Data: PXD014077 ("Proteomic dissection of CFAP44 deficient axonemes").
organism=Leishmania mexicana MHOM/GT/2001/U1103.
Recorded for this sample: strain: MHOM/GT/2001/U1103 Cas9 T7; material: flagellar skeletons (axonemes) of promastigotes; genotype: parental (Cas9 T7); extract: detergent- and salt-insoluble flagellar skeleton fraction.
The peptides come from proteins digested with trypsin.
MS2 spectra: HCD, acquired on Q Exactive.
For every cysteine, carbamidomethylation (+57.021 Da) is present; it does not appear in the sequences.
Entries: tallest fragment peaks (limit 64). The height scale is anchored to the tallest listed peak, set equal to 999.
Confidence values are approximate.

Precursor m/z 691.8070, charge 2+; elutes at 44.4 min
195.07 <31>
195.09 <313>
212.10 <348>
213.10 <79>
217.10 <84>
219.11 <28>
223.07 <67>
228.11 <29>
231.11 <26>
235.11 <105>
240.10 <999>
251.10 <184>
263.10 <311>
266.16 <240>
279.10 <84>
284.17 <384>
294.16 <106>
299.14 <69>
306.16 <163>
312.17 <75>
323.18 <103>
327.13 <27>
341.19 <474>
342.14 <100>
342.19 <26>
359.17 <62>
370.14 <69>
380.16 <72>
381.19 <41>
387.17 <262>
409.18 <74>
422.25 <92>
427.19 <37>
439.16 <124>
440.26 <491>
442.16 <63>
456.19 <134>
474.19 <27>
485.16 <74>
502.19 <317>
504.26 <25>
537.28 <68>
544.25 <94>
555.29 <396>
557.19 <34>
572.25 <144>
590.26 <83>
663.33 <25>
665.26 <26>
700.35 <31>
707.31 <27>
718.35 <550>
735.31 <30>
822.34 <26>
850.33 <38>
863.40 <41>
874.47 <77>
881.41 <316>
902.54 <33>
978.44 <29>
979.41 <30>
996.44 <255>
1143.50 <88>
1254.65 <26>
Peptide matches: {"[Gln->pyro-Glu]-QQFDYYDVGHK": "99%"}
Theoretical neutral mass: 1381.5939 Da | Explained intensity: 81% | Bonds covered: 8 of 10 | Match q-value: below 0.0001 | Organism: Leishmania mexicana | Residues the ladder does not order: Q1-Q2, H10-K11
Assignments: internal GH (195.09); a2 (212.10); b2-NH3 (223.07); internal FD-CO (235.11); b2 (240.10); internal DY-CO (251.10); internal FD (263.10); y2-H2O (266.16); internal DY (279.10); y2 (284.17); internal VGH (294.16); internal YY-CO (299.14); y3-H2O (323.18); internal YY (327.13); y3 (341.19); a3 (359.17); b3-NH3 (370.14); b3 (387.17); internal DVGH (409.18); y4-H2O (422.25); y4 (440.26); internal DYY (442.16); b4-NH3 (485.16); b4 (502.19); y5-H2O (537.28); y5 (555.29); internal DYYD (557.19); b5 (665.26); y6-H2O (700.35); y6 (718.35); y7-H2O (863.40); y7 (881.41); y8-H2O (978.44); y8-NH3 (979.41); y8 (996.44); y9 (1143.50)